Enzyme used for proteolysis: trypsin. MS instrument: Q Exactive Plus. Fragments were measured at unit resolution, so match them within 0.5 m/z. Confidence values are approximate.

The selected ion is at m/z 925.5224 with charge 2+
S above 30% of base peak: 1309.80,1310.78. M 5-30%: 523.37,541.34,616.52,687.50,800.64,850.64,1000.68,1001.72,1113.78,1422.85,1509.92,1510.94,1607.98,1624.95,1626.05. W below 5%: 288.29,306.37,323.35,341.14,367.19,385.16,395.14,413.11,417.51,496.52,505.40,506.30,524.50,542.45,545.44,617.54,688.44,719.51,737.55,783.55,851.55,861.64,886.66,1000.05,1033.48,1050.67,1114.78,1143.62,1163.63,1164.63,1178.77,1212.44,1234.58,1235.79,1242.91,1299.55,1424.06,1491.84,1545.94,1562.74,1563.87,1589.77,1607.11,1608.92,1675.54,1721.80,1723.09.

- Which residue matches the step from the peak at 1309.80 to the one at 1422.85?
  Between the peaks lies a gap of 113.05, matching leucine or isoleucine (L/I), for which the residue mass is 113.08.

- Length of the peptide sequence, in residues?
  Residue count: 17.

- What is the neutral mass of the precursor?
  A neutral mass of 1849.030 Da follows from (m/z − 1.00728) × 2.

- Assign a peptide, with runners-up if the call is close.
  * KPDSLPVLAELAAQEIR - 0.99

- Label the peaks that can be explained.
  288.29 -> y2; 323.35 -> b3-H2O; 341.14 -> b3; 523.37 -> b5-H2O; 541.34 -> b5; 542.45 -> b5 iso1; 545.44 -> y4; 616.52 -> y5; 617.54 -> y5 iso1; 687.50 -> y6; 688.44 -> y6 iso1; 737.55 -> b7; 800.64 -> y7; 850.64 -> b8; 851.55 -> b8 iso1; 861.64 -> y16^2; 1000.68 -> y9; 1001.72 -> y9 iso1; 1050.67 -> b10; 1113.78 -> y10; 1114.78 -> y10 iso1; 1234.58 -> b12; 1309.80 -> y12; 1310.78 -> y12 iso1; 1422.85 -> y13; 1509.92 -> y14; 1510.94 -> y14 iso1; 1562.74 -> b15; 1563.87 -> b15 iso1; 1607.11 -> y15-H2O; 1607.98 -> y15-NH3; 1608.92 -> y15-NH3 iso1; 1624.95 -> y15; 1626.05 -> y15 iso1; 1721.80 -> y16

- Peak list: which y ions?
  y2, y4, y5, y6, y7, y9, y10, y12, y13, y14, y15 and y16.

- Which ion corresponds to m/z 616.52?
  m/z 616.52 represents y5, namely the last 5 residues (AQEIR), charge 1+.